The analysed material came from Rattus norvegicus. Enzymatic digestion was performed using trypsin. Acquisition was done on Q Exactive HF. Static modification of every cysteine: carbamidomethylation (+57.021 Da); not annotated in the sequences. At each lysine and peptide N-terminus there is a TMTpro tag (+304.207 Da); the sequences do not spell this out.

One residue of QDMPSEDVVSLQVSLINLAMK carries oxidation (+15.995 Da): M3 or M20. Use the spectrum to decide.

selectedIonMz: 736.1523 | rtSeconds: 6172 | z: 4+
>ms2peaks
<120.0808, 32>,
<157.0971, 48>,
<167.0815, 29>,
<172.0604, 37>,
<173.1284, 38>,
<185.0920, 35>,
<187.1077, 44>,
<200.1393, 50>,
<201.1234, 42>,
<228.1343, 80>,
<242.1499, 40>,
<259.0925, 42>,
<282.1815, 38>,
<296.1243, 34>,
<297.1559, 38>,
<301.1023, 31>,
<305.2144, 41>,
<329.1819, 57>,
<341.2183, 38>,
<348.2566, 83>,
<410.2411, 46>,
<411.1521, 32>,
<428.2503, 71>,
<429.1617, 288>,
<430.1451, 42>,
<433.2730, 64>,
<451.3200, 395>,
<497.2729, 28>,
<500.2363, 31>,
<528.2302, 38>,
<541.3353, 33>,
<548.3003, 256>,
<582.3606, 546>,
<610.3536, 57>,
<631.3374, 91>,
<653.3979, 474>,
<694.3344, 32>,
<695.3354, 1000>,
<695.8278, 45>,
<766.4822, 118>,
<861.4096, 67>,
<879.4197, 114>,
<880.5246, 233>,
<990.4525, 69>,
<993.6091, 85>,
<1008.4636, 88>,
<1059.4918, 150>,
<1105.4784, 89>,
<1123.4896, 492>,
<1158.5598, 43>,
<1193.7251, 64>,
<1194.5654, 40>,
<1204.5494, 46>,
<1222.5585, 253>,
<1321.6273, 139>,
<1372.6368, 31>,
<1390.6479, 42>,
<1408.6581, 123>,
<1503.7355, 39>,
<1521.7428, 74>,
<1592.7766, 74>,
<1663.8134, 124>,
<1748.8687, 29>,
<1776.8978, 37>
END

The modification is placed on M3, which gives QDM(ox)PSEDVVSLQVSLINLAMK. There is a fit between y2 at 582.3606, b3 at 695.3354 and b7 at 1123.4896 and M3, and none between y2 at 582.3606, b3 at 695.3354 and b7 at 1123.4896 and M20.

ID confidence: firm, 99%
Matched peaks: b3 at 695.34; y2 at 582.36; b7 at 1123.49; y3 at 653.40; y1 at 451.32; PSED internal at 429.16; b2 at 548.30; b8 at 1222.56; y5 at 880.52; b7-CH4SO at 1059.49; b9 at 1321.63; b10 at 1408.66; y4 at 766.48; b5 at 879.42; b3-CH4SO at 631.34; b7-H2O at 1105.48; b6 at 1008.46; y6 at 993.61; QV internal at 228.13; b11 at 1521.74; VSLQ internal at 428.25; b6-H2O at 990.45; b5-H2O at 861.41; y8 at 1193.73; b1 at 433.27; SLQ internal at 329.18; QV-CO internal at 200.14; PS-CO internal at 157.10; b8-H2O at 1204.55; VS internal at 187.11; b8-CH4SO at 1158.56; b10-H2O at 1390.65; SL internal at 201.12; tag ion at 305.21; LQ internal at 242.15; a8 at 1194.57; b11-H2O at 1503.74; LQV internal at 341.22; SL-CO internal at 173.13; PSEDV internal at 528.23; PS internal at 185.09; PS-H2O internal at 167.08; b13 at 1748.87